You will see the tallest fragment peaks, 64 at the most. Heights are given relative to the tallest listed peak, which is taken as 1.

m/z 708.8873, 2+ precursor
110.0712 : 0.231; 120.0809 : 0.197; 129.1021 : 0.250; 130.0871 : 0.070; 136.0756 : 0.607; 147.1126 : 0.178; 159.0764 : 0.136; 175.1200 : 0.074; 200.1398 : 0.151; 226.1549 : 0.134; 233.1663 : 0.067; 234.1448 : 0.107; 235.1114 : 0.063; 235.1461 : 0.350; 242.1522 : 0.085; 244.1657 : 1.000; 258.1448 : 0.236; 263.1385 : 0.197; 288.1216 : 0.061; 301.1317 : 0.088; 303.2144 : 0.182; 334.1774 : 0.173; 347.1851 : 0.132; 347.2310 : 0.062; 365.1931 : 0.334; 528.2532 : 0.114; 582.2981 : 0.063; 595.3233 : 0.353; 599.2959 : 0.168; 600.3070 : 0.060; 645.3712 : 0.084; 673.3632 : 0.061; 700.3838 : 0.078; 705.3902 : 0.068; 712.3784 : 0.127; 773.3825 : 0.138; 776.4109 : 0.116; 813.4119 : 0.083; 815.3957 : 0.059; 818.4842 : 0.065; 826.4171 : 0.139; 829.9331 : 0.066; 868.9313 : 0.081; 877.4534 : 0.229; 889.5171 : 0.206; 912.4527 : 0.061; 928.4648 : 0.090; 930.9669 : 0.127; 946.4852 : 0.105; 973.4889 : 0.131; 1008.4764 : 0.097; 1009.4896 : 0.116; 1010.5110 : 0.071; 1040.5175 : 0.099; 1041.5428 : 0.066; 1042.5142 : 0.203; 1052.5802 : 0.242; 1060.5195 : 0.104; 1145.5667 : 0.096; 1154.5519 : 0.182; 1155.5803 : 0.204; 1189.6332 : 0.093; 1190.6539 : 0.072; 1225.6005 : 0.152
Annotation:
- y1, 147.1126
- y2, 244.1657
- y6, 705.3902
- y7, 818.4842
- y8, 889.5171
- y9, 1052.5802
- y10, 1189.6332
- y10(2+), 595.3233
- b3, 365.1931
- b4, 528.2532
- b5, 599.2959
- b6, 712.3784
- b7, 826.4171
- b8, 973.4889
- b9, 1060.5195
- y1-H2O, 129.1021
- y1-NH3, 130.0871
- y2-H2O, 226.1549
- b3-H2O, 347.1851
- b9-H2O, 1042.5142
- b10-H2O, 1155.5803
- a2, 200.1398
- precursor-NH3(2+), 700.3838
- int(HY), 301.1317
- imm. H, 110.0712
- imm. F, 120.0809
- imm. Y, 136.0756
Peptide matches:
#1 NLHYALNFSIPK, 0.99
Mods: none | Elemental formula: C67H101N17O17 | Theoretical neutral mass: 1415.7561 Da | Backbone bonds with an ion: 10 of 11 | Residues the ladder does not order: N1-L2

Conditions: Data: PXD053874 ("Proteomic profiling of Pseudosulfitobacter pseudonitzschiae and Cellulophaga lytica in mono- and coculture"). The study covers Cellulophaga lytica and Pseudosulfitobacter pseudonitzschiae. Sample details: material: cells from agar colonies; medium: RMAR agar (1.2% agar). Enzymatic digestion was performed using trypsin. The spectra come from Orbitrap Exploris 480, and fragmentation was by HCD.